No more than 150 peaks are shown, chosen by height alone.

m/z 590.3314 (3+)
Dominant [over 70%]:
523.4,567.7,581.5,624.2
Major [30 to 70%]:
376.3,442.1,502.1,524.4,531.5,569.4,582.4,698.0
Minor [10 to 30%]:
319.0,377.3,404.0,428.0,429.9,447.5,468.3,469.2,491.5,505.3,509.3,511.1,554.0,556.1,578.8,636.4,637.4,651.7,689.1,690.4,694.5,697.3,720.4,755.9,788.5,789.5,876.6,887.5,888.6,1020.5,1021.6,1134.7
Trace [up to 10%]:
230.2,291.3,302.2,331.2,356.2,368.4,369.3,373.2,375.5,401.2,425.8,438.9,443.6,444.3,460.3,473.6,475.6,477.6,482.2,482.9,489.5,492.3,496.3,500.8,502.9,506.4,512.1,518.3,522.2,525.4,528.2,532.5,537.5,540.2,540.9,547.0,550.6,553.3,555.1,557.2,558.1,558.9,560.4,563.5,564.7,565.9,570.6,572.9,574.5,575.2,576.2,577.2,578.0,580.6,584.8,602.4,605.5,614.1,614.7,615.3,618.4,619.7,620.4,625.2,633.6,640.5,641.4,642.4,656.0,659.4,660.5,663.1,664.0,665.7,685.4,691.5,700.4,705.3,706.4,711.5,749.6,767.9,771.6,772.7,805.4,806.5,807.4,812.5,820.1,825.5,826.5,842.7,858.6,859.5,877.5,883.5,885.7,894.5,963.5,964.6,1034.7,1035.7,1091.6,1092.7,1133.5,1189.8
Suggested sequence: (+229.16)-TETESVSGLLM(+15.99)K(+229.16)
ID confidence: 0.99
Could also be: n/a
Modified residues: a TMT 6/10/11-plex tag on the N-terminus, oxidation on M11 and a TMT 6/10/11-plex tag on K12
Calculated monoisotopic mass: 1767.9694 Da
Error: +1.7 ppm
Matched intensity: 40%
Bond coverage: 9 of 11
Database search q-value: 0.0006
Protein: E3 ubiquitin-protein ligase Arkadia (RNF111, Q6ZNA4)
Observed mass: 1767.972 Da
Fragment assignments:
y1 +K(+229.16): 376.3
y2 +M(+15.99): 523.4
y3 +L: 636.4
y3^2+: 319.0
y4^2+ +L: 375.5
y5 +G: 806.5
y5^2+: 404.0
y6^2+ +S: 447.5
b1 +(+229.16)-T: 331.2
b2 +E: 460.3
b4 +TE: 690.4
b6 +SV: 876.6
b7 +S: 963.5
b8 +G: 1020.5
b8^2+: 511.1
b9 +L: 1133.5
b9^2+: 567.7
b10^2+ +L: 624.2
b11^2+ +M(+15.99): 697.3
y2-H2O: 505.3
y5-H2O: 788.5
y8-H2O^2+: 531.5
b6-H2O^2+: 429.9
b7-H2O^2+: 473.6
b8-H2O^2+: 502.1
y1 iso1: 377.3
y2-H2O iso1: 506.4
y2 iso1: 524.4
b4 iso1: 691.5
y5 iso1: 807.4
b6 iso1: 877.5

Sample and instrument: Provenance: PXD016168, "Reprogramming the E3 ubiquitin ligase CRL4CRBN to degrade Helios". This one is from Homo sapiens. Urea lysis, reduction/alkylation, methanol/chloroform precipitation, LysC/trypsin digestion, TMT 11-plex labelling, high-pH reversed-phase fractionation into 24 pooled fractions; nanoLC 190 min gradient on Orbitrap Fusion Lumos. Sample details: run type: fraction series; strain: Jurkat; material: cells; health: T-cell acute lymphoblastic leukemia cell line; time: 4 hours; tmt channels: vehicle (DMSO) x3, ALV1 1 µM, ALV2 1 µM; fraction: 12. Digestion enzyme: trypsin. Fragment spectra were generated by CID and measured on Orbitrap Fusion Lumos. Low-resolution MS/MS; allow 0.5 m/z on fragment masses.